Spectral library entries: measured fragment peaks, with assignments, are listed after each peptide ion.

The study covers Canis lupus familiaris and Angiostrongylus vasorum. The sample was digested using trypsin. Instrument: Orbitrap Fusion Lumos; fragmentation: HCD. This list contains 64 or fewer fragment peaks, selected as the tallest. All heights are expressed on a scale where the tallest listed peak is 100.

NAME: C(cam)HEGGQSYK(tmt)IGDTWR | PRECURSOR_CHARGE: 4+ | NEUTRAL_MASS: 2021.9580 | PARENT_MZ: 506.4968
idx	mass/charge	Height [%]	annotation
1	136.08	44	immonium Y
2	148.10	13
3	158.09	8	y1-NH3
4	159.09	12	immonium W
5	175.12	41	y1
6	178.28	17
7	178.28	15
8	187.14	21
9	223.11	8
10	229.17	7
11	230.17	100	cleaved tag
12	253.07	8
13	270.10	7	a2
14	279.61	12
15	281.07	20
16	286.15	19
17	298.10	61	b2
18	304.16	16
19	313.24	8
20	322.09	9
21	330.27	11
22	331.22	6
23	344.17	7	y2-NH3
24	386.26	22
25	400.28	9
26	414.23	13
27	415.19	11
28	427.14	24	b3
29	433.20	20
30	444.30	16
31	457.54	6
32	462.24	62	y3
33	462.53	9
34	471.21	8
35	484.16	12	b4
36	484.73	8
37	488.27	10
38	498.73	13
39	513.36	9
40	520.25	9
41	521.33	8	int YK(tmt)
42	530.22	9
43	541.18	29	b5
44	552.82	63	y7++
45	557.39	12
46	558.21	19
47	577.27	14	y4
48	604.27	7
49	608.36	19	int SYK(tmt)
50	630.29	10	b9-NH3++
51	634.29	85	y5
52	634.35	23	y8++
53	638.80	13	b9++
54	643.40	15	int K(tmt)IGD
55	669.24	17	b6
56	677.87	38	y9++
57	686.43	10
58	721.23	9
59	738.26	11	b7-H2O
60	739.25	10	b7-NH3
61	747.38	34	y6
62	756.27	17	b7
63	797.41	39
64	910.49	8
$$$$
Reliability: confident, 99%

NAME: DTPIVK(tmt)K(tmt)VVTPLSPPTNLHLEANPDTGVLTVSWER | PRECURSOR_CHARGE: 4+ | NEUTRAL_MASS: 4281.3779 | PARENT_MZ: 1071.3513
idx	mass/charge	Height [%]	annotation
1	110.07	42	immonium H
2	175.12	27	y1
3	178.28	11
4	178.28	31
5	183.15	9	int PI-CO
6	211.14	10	int PI
7	223.15	11	int LH-CO
8	230.17	42	cleaved tag
9	251.15	16	int LH
10	296.16	10	int PPT
11	354.21	14
12	371.24	10
13	410.20	27	int PPTN
14	484.32	41
15	495.29	16
16	523.29	23	int PPTNL
17	562.40	9
18	577.27	12	y4
19	599.35	15
20	620.90	23	b7++
21	660.34	9	int PPTNLH
22	662.46	19
23	670.44	35	b8++
24	719.97	43	b9++
25	752.93	14
26	761.39	11
27	761.99	9
28	770.50	50	b10++
29	777.39	10	y6
30	787.48	13
31	833.17	13
32	843.42	24
33	861.57	13
34	862.07	15
35	875.56	21	b12++
36	876.07	30	b12++ iso1
37	883.54	10	b6
38	890.47	19	y7
39	905.08	11
40	910.08	27	b13-H2O++
41	913.88	18
42	914.49	9
43	919.08	62	b13++
44	937.56	10
45	996.43	10
46	1036.51	12
47	1046.56	13	y9
48	1066.66	10	b16++
49	1083.23	10
50	1123.68	13	b17++
51	1124.18	31	b17++ iso1
52	1147.61	57	y10
53	1180.22	23	b18++
54	1224.12	20
55	1262.64	15	y11
56	1339.87	12	b8
57	1359.69	100	y12
58	1439.94	10
59	1473.73	28	y13
60	1539.98	14	b10
61	1544.77	30	y14
62	1673.81	27	y15
63	1786.89	18	y16
64	1837.16	9	b13
$$$$
Reliability: confident, 99%

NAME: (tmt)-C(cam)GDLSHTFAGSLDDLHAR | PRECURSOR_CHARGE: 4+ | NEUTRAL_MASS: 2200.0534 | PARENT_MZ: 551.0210
idx	mass/charge	Height [%]	annotation
1	100.11	5
2	103.16	3
3	110.07	15	immonium H
4	111.19	3
5	112.78	3
6	113.50	3
7	115.24	3
8	116.02	3
9	119.19	3
10	120.08	7	immonium F
11	120.87	3
12	121.61	3
13	121.96	3
14	122.44	3
15	141.88	4
16	157.41	3
17	168.47	4
18	175.12	14	y1
19	175.69	4
20	178.28	100
21	183.11	6
22	186.15	18
23	192.11	20	y3++
24	209.10	6	int HA
25	221.13	13
26	223.37	4
27	230.17	6	cleaved tag
28	246.16	14	y2
29	247.23	4
30	248.65	17	y4++
31	250.79	5
32	264.50	4
33	366.19	7	y3-NH3
34	383.21	32	y3
35	441.21	13	b6-H2O++
36	450.21	13	b6++
37	478.73	6
38	491.73	16	b7-H2O++
39	496.30	18	y4
40	500.74	18	b7++
41	522.82	11
42	562.25	25	b3
43	565.27	12	b8-H2O++
44	609.79	17	b9++
45	611.32	8	y5
46	638.30	11	b10++
47	660.88	5
48	663.81	9
49	667.82	5
50	672.81	7	b11-H2O++
51	675.33	8	b4
52	726.35	22	y6
53	744.35	14	b5-H2O
54	762.36	34	b5
55	881.38	5
56	899.42	5	b6
57	920.48	5
58	927.65	7
59	983.49	11	y9
60	1054.52	10	y10
61	1165.01	5
62	1375.25	5
63	1581.52	5
64	1609.23	5
$$$$
Reliability: confident, 99%